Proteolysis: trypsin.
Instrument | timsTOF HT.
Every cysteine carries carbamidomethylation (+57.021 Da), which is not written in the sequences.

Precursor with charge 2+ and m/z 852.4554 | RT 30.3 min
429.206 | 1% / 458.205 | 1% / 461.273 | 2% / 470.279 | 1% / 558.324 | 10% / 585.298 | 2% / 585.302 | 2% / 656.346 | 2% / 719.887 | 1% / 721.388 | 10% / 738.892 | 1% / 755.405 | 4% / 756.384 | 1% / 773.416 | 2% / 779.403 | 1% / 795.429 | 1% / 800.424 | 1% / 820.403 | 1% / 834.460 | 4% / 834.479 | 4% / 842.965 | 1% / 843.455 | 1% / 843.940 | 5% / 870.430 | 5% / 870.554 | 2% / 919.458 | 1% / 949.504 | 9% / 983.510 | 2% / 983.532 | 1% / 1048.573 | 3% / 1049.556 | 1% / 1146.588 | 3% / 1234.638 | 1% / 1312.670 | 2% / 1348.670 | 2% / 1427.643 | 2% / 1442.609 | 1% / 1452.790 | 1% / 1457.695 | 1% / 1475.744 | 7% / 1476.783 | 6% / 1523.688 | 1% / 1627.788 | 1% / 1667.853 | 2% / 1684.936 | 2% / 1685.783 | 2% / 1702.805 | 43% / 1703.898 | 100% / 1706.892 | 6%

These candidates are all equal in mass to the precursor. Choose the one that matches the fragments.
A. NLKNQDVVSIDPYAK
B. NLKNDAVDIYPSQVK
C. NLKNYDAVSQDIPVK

NLKNDAVDIYPSQVK, candidate B. The counts of b and y ions that match are 7 for A, 19 for B and 7 for C.

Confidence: 99%
Peak identities:
y4 461.273
y5 558.324
y6 721.388
y7 834.479
y8 949.504
y9 1048.573
y11 1234.638
y12 1348.670
y13 1476.783
y13(2+) 738.892
y14(2+) 795.429
b4 470.279
b5 585.298
b6 656.346
b7 755.405
b8 870.430
b9 983.510
b10 1146.588
b14(2+) 779.403
b12-H2O 1312.670
prec-H2O(2+) 843.455
prec-NH3(2+) 843.940
prec 1703.898